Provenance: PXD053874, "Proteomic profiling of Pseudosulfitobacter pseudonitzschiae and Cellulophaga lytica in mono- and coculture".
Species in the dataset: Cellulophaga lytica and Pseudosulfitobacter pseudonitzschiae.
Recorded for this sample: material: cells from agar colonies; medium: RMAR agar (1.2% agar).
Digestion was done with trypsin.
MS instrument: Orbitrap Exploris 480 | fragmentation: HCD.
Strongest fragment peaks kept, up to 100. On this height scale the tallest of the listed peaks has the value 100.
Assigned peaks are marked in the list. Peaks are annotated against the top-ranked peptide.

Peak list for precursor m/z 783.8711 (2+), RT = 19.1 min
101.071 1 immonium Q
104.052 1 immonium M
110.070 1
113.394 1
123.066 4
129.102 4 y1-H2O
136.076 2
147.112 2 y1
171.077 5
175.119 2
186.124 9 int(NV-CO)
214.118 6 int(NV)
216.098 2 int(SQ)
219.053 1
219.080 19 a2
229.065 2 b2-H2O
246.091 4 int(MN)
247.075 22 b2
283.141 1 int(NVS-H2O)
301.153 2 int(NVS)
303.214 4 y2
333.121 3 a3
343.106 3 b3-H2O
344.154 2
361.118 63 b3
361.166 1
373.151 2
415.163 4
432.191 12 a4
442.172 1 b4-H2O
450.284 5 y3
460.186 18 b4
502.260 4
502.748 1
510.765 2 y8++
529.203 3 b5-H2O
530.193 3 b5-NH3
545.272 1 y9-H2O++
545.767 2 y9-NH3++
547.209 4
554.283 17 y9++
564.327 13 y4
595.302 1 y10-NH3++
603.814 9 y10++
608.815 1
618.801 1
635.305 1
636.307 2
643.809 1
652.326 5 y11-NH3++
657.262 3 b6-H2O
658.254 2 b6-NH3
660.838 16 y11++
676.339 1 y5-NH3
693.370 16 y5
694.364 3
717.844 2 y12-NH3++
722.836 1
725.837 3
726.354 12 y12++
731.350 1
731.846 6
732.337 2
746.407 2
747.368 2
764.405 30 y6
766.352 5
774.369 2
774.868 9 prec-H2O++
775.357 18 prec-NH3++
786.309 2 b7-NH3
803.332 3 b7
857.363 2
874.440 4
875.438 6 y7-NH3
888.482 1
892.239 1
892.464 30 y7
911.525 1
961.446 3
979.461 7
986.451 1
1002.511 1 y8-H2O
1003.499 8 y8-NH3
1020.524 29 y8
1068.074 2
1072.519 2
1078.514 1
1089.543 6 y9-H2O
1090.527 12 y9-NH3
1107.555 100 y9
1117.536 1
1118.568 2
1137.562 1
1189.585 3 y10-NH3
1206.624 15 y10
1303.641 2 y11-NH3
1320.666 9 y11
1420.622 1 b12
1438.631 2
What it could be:
* DMNVSQQAENFRK [confident]
Mods: none
Chemical formula: C64H103N21O23S
Calculated monoisotopic mass: 1565.7256 Da
Mass error: +1.3 ppm
Share of listed intensity explained: 85%
Bond coverage: 12 of 12
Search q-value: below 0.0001
Species: Cellulophaga lytica
Neutral mass: 1565.728 Da
Residues the ladder does not order: none